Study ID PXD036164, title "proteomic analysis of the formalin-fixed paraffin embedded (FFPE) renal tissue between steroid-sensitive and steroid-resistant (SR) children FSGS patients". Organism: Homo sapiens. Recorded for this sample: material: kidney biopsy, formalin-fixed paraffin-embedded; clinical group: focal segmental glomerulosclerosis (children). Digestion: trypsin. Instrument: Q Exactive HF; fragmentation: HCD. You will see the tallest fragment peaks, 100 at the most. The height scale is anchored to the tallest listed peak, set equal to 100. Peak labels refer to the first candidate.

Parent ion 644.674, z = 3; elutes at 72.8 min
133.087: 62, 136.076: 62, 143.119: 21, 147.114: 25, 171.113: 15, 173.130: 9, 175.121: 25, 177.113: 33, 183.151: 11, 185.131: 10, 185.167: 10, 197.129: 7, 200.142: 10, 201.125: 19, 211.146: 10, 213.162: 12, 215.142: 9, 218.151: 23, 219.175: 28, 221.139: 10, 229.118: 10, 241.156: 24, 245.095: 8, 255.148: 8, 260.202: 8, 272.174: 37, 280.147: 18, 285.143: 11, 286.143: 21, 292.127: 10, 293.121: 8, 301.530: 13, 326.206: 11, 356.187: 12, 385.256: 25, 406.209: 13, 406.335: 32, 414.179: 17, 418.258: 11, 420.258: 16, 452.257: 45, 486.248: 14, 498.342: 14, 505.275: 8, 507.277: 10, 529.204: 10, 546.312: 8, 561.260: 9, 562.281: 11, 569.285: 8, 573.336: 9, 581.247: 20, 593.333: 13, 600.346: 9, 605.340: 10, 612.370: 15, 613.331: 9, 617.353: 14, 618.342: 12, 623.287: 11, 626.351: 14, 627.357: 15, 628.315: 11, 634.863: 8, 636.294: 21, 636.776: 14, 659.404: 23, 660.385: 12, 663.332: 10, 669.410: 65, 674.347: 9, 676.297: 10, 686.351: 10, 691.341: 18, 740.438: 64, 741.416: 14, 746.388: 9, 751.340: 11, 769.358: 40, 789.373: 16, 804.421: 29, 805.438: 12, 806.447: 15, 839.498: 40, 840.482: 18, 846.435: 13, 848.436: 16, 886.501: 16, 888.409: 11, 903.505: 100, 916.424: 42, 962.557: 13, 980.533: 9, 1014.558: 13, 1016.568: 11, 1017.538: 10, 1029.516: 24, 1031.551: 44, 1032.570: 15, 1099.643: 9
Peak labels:
m/z 147.114: y1+
m/z 218.151: y2+
m/z 418.258: y4+
m/z 659.404: y6+
m/z 806.447: y7+
m/z 903.505: y8+
m/z 452.257: y8++
m/z 1016.568: y9+
m/z 846.435: y14++
m/z 241.156: b2+
m/z 356.187: b3+
m/z 769.358: b6+
m/z 916.424: b7+
m/z 1029.516: b8+
m/z 200.142: y2-H2O+
m/z 201.125: y2-NH3+
m/z 839.498: y8-CH4SO+
m/z 420.258: y8-CH4SO++
m/z 573.336: y10-H2O++
m/z 751.340: b6-H2O+
m/z 213.162: a2+
m/z 414.179: int FEH
m/z 529.204: int DFEH
Candidates:
1. (+27.99)-VLDFEHFLPM(+15.99)LQTVAK (0.85)
2. other (0.15)
Modifications: formylation on the N-terminus and oxidation on M10
Calculated monoisotopic mass: 1930.9863 Da
Matched intensity: 30%
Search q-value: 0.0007
From protein: Myosin light polypeptide 6 (MYL6, P60660)
Residues: 64-79
Neutral mass: 1931.000 Da
Order not fixed by the main ion series: V1-L2, F4-H6, L11-Q12, T13-V14